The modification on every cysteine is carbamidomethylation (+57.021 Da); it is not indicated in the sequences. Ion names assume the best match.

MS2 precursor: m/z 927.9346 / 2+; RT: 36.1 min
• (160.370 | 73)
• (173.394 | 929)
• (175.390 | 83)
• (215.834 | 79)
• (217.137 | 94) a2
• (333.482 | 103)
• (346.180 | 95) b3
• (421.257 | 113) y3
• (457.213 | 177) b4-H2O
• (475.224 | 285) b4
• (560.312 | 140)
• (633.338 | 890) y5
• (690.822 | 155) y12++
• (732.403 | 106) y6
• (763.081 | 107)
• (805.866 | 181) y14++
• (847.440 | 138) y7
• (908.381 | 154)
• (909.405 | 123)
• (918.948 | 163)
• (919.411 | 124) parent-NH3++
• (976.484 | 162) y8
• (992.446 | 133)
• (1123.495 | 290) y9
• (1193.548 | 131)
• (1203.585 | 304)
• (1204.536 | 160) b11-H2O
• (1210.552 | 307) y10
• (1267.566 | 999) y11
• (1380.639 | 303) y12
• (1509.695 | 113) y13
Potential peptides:
1) MLTEIGSM(+15.99)EN(+0.98)VPDFVR 99%
PTMs: oxidation on M8 and deamidation on N10; Theoretical neutral mass: 1853.8539 Da; Mass error: +0.4 ppm; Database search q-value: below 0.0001; Observed mass: 1853.855 Da

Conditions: This sample is of Ferrimicrobium acidiphilum DSM 19497 origin. Conditions of this sample: run type: fraction series; strain: DSM 19497; material: cells; fraction: basic reverse phase fraction 08. The protease here was trypsin. Fragmentation by HCD; spectra measured on Orbitrap Fusion.